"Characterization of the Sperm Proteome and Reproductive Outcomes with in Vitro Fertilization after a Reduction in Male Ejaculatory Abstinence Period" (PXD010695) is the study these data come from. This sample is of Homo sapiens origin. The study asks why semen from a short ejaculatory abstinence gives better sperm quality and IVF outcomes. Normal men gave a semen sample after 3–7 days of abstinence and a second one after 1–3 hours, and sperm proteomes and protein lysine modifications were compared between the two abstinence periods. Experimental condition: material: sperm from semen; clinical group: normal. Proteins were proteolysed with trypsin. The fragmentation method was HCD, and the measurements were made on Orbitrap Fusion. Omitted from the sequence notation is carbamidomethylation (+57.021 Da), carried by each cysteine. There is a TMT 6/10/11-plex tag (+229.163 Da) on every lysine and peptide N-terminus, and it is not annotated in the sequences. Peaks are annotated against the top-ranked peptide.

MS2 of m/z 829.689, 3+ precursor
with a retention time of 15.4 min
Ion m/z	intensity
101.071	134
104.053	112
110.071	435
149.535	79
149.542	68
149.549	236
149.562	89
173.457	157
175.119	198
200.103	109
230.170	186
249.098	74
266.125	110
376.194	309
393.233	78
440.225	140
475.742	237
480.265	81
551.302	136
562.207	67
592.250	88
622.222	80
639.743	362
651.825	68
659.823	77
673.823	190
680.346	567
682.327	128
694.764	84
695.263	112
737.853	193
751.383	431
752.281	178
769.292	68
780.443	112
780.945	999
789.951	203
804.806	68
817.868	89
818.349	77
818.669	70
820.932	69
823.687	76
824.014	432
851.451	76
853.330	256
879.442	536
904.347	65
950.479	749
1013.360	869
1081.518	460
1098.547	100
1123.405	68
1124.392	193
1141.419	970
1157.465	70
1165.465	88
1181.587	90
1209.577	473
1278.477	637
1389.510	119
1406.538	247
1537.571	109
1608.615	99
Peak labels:
y1 +R	175.119
y4 +CQE	592.250
y5 +C	752.281
y6 +T	853.330
y7 +C	1013.360
y8 +Q	1141.419
y9 +H	1278.477
y9^2	639.743
y10 +Q	1406.538
y11 +M	1537.571
y11^2	769.292
y12 +A	1608.615
y12^2	804.806
b1 +Y	393.233
b2 +S	480.265
b3 +A	551.302
b4 +E	680.346
b5 +A	751.383
b6 +Q	879.442
b7 +A	950.479
b8 +M	1081.518
b9 +Q	1209.577
b10^2 +H	673.823
b11^2 +Q	737.853
b12^2 +C	817.868
y8-18	1123.405
y8-17	1124.392
y8-18^2	562.207
y10-17	1389.510
y10-18^2	694.764
y10-17^2	695.263
a6	851.451
a9	1181.587
parent-18^3	823.687
parent-17^3	824.014
internal AQ	200.103
internal QH	266.125
imm Q	101.071
imm M	104.053
imm H	110.071
whole tag	230.170
Peptide call: YSAEAQAMQHQCTCCQER
P(correct): 99%
Calculated monoisotopic mass: 2486.0398 Da
Intensity explained: 75%
Bond coverage: 15 of 17
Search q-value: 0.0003
From protein: Mucin-5B (MUC5B, Q9HC84)
Residues: 5691-5708
Stretches of unproven order: C15-E17